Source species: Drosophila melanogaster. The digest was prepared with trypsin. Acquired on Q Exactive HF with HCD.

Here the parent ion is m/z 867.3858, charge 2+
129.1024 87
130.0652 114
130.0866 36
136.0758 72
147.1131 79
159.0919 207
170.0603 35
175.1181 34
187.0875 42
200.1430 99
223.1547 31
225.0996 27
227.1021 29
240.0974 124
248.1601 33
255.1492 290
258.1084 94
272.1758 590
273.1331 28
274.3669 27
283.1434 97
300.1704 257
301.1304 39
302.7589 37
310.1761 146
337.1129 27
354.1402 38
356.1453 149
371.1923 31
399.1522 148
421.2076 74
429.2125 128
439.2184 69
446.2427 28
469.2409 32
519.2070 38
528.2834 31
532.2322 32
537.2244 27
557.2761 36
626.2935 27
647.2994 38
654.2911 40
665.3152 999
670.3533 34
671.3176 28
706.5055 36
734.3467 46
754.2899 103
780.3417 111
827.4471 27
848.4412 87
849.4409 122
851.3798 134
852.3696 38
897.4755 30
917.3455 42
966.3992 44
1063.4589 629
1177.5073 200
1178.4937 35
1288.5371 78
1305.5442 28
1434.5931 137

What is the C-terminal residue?
It is lysine (K).

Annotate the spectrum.
129.1024 = y(1)-H2O; 130.0866 = y(1)-NH3; 136.0758 = Imm-Y; 147.1131 = y(1); 159.0919 = Imm-W; 227.1021 = int(PE); 240.0974 = int(EQ-H2O); 258.1084 = int(EQ); 272.1758 = a(2); 300.1704 = b(2); 310.1761 = y(2); 356.1453 = int(PEE); 371.1923 = int(LEQ); 399.1522 = int(PDAD); 421.2076 = y(3)-H2O; 429.2125 = b(3); 439.2184 = y(3); 519.2070 = int(PEEY); 532.2322 = y(9)++; 557.2761 = b(4); 647.2994 = y(5)-H2O; 654.2911 = b(5)-NH3; 665.3152 = y(5); 671.3176 = b(5); 780.3417 = y(6); 851.3798 = y(7); 966.3992 = y(8); 1063.4589 = y(9); 1177.5073 = y(10); 1288.5371 = y(11)-NH3; 1434.5931 = y(12)

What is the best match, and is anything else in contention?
{"WLEQNPDADPEEYK": "very strong"}